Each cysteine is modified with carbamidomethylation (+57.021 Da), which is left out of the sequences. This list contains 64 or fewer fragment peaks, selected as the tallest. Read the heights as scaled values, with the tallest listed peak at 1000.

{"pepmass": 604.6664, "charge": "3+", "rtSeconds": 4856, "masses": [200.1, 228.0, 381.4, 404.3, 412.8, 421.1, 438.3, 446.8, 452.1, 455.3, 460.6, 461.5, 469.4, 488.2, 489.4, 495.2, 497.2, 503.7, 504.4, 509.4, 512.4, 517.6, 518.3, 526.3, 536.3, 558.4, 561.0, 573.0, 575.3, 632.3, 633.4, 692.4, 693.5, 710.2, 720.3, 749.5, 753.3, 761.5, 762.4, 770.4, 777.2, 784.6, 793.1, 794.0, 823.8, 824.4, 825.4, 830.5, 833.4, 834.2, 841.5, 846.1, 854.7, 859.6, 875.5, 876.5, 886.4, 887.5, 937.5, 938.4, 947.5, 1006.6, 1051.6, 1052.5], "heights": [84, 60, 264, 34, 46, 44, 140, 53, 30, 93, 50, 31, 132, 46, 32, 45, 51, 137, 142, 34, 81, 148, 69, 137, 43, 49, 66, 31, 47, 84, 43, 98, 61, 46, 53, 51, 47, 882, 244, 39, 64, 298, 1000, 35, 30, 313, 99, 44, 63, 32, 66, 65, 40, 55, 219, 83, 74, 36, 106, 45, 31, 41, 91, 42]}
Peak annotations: y4 = 536.3 | y6 +PQ = 761.5 | y6^2 = 381.4 | y7 +N = 875.5 | y7^2 = 438.3 | y13^2 = 749.5 | y14^2 +S = 793.1 | b8 = 824.4 | b8^2 = 412.8 | b9 +L = 937.5 | b9^2 = 469.4 | b10 +N = 1051.6 | b10^2 = 526.3 | b13^2 +PQY = 720.3 | b15^2 +IL = 833.4 | y4-H2O = 518.3 | a2 = 200.1 | y6 iso1 = 762.4 | b8 iso1 = 825.4 | y7 iso1 = 876.5 | b9 iso1 = 938.4 | b10 iso1 = 1052.5
Proposed sequence: NISMHVAALNPQYILK
Chance of being right: 99%
Modifications: none | Elemental formula: C82H134N22O22S | Calculated monoisotopic mass: 1810.9764 Da | Cleavages seen: 8 of 15 | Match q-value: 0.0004 | Source protein: Elongation factor Ts (tsf, Q601Z2) | Location: 180-195 | Species: Mesomycoplasma hyopneumoniae | Residues the ladder does not order: N1-I2, M4-A8, P11-Q12

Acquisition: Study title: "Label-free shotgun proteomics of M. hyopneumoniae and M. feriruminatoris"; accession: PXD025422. Organisms in this study: Mesomycoplasma hyopneumoniae 232 and Mycoplasma feriruminatoris. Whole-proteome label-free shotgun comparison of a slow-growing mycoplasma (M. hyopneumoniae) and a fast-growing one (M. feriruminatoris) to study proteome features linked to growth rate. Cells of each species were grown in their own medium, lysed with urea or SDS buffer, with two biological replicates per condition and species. Recorded for this sample: strain: 232; material: cells; medium: Hayflick medium without glucose with 0.5% sodium pyruvate; time: 48 h growth. Protease used: trypsin. Acquisition details: instrument LTQ Orbitrap Velos, fragmentation CID. MS2 resolution: low (0.5 m/z tolerance).